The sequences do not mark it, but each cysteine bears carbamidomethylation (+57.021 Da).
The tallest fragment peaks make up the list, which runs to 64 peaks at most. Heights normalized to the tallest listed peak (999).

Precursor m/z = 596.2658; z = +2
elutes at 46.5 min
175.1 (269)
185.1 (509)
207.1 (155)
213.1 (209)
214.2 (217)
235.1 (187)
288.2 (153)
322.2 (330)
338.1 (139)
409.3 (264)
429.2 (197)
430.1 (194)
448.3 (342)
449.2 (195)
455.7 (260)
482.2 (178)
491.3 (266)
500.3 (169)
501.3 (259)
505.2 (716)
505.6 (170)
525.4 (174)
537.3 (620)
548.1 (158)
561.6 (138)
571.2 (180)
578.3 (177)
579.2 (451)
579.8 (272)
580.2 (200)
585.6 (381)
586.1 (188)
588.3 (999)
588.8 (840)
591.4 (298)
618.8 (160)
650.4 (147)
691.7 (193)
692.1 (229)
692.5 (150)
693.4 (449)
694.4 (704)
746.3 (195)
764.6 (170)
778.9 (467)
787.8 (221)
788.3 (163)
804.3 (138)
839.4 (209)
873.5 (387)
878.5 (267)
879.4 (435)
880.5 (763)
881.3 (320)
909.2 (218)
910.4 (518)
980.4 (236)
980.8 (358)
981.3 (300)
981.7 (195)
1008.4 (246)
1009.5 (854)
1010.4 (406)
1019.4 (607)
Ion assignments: 175.1 -> y1 +R, 288.2 -> y2 +I, 448.3 -> y3 +C, 692.1 -> y5 +DE, 878.5 -> y7 +DA, 185.1 -> b2 +AL, 429.2 -> b4 +ED, 500.3 -> b5 +A, 746.3 -> y6-17, 482.2 -> b5-18
Shortlist:
1) ALEDADECIR	90%
PTMs: only the fixed ones; Theoretical neutral mass: 1190.5238 Da; Share of listed intensity explained: 12%; Bond coverage: 7 of 9; Source protein: Uncharacterized protein (AB1Y20_005325, A0AB34J5M3); Residues: 845-854; Measured neutral mass: 1190.517 Da; Order not shown by the fragments: A1-L2, D6-E7

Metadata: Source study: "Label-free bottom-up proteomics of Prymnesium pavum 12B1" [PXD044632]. Species of origin: Prymnesium parvum. Experimental condition: strain: 12B1; material: lyophilized cell pellet; extract: tryptic peptides (urea/SDS lysate). Proteins were cut into peptides with trypsin. Spectra were recorded on Orbitrap Fusion using CID fragmentation. Fragment tolerance: 0.5 m/z.